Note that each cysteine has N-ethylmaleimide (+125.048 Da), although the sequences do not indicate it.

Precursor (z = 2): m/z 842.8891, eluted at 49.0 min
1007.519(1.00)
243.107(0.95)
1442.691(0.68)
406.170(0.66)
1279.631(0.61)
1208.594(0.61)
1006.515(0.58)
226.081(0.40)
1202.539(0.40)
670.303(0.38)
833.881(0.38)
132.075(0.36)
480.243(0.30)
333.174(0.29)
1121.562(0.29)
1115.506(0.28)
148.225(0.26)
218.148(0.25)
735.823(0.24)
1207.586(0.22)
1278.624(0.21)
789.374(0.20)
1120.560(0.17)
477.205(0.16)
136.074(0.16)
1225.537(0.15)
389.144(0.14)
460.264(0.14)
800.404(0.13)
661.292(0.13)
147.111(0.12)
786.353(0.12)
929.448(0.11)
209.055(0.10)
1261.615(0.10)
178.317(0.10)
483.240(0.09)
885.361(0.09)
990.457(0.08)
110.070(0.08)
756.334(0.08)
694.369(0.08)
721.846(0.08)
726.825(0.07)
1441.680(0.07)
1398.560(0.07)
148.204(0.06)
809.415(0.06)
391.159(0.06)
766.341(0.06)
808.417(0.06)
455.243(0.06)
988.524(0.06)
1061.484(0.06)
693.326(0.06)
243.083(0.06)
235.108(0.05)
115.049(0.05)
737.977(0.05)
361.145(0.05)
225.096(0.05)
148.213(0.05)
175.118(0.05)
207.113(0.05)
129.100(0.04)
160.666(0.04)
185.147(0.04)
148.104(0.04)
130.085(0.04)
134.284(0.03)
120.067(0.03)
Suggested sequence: LTMHSGEEGPADWVR, firm, 99%
Formula: C72H109N21O24S; Calculated monoisotopic mass: 1683.7675 Da; Mass error: -2.3 ppm; Explained intensity: 21%; Bonds covered: 9 of 14; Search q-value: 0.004
Peak labels: H immonium (110.07) | y(1) (175.12) | a(4) (455.24) | y(3) (460.26) | b(4) (483.24) | y(12)-H2O++ (661.29) | y(12)++ (670.30) | y(13)-H2O++ (726.83) | y(13)++ (735.82) | b(7) (756.33) | y(14)++ (786.35) | y(7) (800.40) | parent-H2O++ (833.88) | b(8) (885.36) | y(8) (929.45) | y(10) (1115.51) | y(11) (1202.54)

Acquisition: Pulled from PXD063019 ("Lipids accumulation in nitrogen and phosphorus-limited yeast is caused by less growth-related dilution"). Species in the dataset: Yarrowia lipolytica and Rhodotorula toruloides. Experimental condition: strain: IFO0880; material: cells; method: label-free data-dependent acquisition, Orbitrap Fusion Lumos. Proteolysis: trypsin. Method used for fragmentation: HCD.